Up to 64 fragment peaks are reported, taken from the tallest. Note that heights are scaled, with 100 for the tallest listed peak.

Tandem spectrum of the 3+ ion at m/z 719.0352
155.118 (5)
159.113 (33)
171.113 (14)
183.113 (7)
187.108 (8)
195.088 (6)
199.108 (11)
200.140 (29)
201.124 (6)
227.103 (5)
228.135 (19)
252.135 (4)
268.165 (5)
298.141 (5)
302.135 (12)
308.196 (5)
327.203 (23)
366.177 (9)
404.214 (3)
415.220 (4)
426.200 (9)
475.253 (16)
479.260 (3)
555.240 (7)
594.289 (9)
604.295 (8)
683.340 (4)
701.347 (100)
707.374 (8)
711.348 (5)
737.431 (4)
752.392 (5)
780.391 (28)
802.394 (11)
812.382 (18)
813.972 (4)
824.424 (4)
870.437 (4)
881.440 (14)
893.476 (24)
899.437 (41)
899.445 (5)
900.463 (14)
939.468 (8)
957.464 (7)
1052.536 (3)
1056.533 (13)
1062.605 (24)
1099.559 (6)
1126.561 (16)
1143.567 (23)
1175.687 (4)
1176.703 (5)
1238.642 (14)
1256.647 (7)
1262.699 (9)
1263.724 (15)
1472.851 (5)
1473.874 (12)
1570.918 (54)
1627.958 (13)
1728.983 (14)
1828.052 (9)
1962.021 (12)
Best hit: SVDILDHIYSLPTPEAQEK
How sure: 0.99
Mods: none
Mass error: -0.3 ppm
Intensity explained: 50%
Cleavages seen: 13 of 18
Neutral mass: 2154.084 Da
Order not fixed by the main ion series: S1-V2, L5-H7, Q17-K19
Ion assignments: 404.214 y3, 475.253 y4, 604.295 y5, 701.347 y6, 802.394 y7, 899.445 y8, 1099.559 y10, 187.108 b2, 302.135 b3, 415.220 b4, 780.391 b7, 893.476 b8, 1056.533 b9, 1143.567 b10, 1256.647 b11, 683.340 y6-H2O, 881.440 y8-H2O, 1238.642 b11-H2O, 159.113 a2, 752.392 a7, 171.113 internal PT-CO, 183.113 internal SL-H2O, 199.108 internal PT, 201.124 internal SL, 227.103 internal PE, 298.141 internal PEA, 366.177 internal LDH, 426.200 internal PEAQ, 479.260 internal ILDH, 555.240 internal PEAQE

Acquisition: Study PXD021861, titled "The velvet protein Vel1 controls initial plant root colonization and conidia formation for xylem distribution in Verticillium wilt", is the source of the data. Sample: Verticillium dahliae JR2. The sample: strain: JR2; material: mycelium; medium: potato dextrose medium; time: 72 h growth; extract: GFP-Trap affinity pull-down. Cleaved with trypsin. Note that the instrument was Q Exactive HF. The software merged each recognised isotope cluster into one peak at charge 1.